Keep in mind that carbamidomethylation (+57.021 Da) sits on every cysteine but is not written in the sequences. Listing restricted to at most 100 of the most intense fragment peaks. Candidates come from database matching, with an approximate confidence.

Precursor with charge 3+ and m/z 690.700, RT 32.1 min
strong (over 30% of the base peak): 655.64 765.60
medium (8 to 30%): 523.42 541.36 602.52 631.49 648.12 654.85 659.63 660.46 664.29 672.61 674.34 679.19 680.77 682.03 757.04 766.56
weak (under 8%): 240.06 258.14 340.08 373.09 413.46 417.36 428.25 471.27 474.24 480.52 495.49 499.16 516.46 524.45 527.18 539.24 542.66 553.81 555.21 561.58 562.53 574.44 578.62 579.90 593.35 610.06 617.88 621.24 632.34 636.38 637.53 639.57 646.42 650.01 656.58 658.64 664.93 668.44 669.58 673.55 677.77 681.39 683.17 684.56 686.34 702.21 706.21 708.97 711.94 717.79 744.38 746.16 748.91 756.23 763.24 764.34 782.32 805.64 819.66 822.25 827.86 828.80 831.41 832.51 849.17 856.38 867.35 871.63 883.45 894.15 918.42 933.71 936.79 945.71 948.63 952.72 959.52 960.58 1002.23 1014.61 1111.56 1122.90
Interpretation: EKGILPNDPFQSIDVGGVGK
Confidence in the match: high, 99%
Calculated monoisotopic mass: 2069.0793 Da | Cleavages seen: 12 of 19 | Order not fixed by the main ion series: G3-I4, P6-N7, P9-F10, G16-K20
Identified fragments: 417.36 (y5), 516.46 (y6 +V), 631.49 (y7 +D), 744.38 (y8 +I), 831.41 (y9 +S), 959.52 (y10 +Q), 602.52 (y12^2 +PF), 659.63 (y13^2 +D), 765.60 (y15^2 +PN), 648.12 (y19^3), 258.14 (b2 +EK), 428.25 (b4 +GI), 541.36 (b5 +L), 1111.56 (b10), 664.29 (b12^2 +QS), 523.42 (b5-H2O), 654.85 (b12-H2O^2), 524.45 (b5-H2O iso1), 632.34 (y7 iso1)

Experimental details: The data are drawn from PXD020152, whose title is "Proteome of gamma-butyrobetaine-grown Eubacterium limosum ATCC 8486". Material from Eubacterium limosum was analysed. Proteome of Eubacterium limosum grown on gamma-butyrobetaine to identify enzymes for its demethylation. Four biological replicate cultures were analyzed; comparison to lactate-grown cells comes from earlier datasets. Proteolysis: trypsin. Analysis was carried out on Orbitrap Fusion. Fragment m/z values are accurate only to about 0.5.